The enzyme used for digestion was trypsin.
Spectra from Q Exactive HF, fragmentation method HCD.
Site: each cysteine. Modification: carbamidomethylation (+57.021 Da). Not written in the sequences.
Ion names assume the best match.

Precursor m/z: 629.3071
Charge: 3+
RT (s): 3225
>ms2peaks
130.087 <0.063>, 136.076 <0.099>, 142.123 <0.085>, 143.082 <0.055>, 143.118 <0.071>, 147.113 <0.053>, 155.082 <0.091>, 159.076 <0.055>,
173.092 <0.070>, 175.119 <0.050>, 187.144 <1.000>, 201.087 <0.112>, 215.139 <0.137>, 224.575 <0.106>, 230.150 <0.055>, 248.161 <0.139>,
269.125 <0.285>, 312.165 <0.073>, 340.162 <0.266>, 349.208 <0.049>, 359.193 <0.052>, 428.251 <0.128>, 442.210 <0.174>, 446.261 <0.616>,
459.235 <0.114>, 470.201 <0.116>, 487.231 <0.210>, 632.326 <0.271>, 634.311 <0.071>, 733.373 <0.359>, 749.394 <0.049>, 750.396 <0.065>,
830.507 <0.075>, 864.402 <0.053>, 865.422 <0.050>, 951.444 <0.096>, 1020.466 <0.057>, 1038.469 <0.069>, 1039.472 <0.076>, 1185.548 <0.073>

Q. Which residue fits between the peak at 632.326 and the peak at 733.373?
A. It works out to 101.047, which fits threonine (T) (residue mass 101.048).

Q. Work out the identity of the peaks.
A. [(147.113, "y1 +K"), (248.161, "y2 +T"), (349.208, "y3 +T"), (446.261, "y4 +P"), (632.326, "y6 +GE"), (733.373, "y7 +T"), (951.444, "y9 +SM"), (1038.469, "y10 +S"), (1185.548, "y11 +F"), (215.139, "b2 +TI"), (130.087, "y1-NH3"), (230.150, "y2-H2O"), (428.251, "y4-H2O"), (1020.466, "y10-H2O"), (187.144, "a2"), (155.082, "int. PG"), (159.076, "int. TG"), (269.125, "int. PGN"), (340.162, "int. PGNA"), (487.231, "int. PGNAF"), (1039.472, "y10 iso1")]

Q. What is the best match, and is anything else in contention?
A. TIPGNAFFSSMTGEPTTK
ID confidence: firm

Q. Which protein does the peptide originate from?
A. DUF2771 domain-containing protein (OGH68_16170, A0ABY6I9G3), residues 118 to 135.

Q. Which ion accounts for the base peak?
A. The ion a2 gives the peak at m/z 187.144; it corresponds to the first 2 residues (TI), charge 1+, minus CO.

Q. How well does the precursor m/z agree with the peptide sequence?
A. The calculated m/z equals 629.3049; accordingly, the error equals +3.6 ppm.

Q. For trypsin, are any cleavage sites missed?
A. None present.